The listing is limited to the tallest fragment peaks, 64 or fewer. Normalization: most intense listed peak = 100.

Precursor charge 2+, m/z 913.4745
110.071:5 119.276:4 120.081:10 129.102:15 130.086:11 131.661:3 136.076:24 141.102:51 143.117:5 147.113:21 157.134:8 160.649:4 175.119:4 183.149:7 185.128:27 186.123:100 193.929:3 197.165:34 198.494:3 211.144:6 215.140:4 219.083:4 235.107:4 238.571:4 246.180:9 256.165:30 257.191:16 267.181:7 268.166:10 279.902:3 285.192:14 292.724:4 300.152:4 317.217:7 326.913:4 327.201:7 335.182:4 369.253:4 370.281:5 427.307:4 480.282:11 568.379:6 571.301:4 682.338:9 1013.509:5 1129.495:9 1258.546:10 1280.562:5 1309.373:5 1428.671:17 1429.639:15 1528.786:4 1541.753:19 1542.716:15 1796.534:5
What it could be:
  (cam)-KVIGIEC(cam)SSISDYAVK, probability 75%
  K(cam)VIGIEC(cam)SSISDYAVK, probability 10%
Peak assignments under the best match: 129.102 y1-H2O, 130.086 y1-NH3, 136.076 immonium Y, 147.113 y1, 186.123 b1, 235.107 YA internal, 246.180 y2, 267.181 b2-H2O, 268.166 b2-NH3, 285.192 b2, 317.217 y3, 370.281 a3, 480.282 y4, 568.379 b5, 682.338 y6, 1013.509 b9-H2O, 1258.546 y11, 1428.671 y13, 1541.753 y14

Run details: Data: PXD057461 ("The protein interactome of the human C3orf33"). Biological source: Homo sapiens. Conditions of this sample: strain: U2OS; material: cells; genotype: stable expression of 3xFlag-tagged C3orf33; treatment: anti-Flag affinity purification; medium: DMEM high glucose with 10% FBS; extract: anti-Flag bead eluate (3xFlag peptide competition). Protein cleavage by trypsin. Instrument of acquisition: Q Exactive.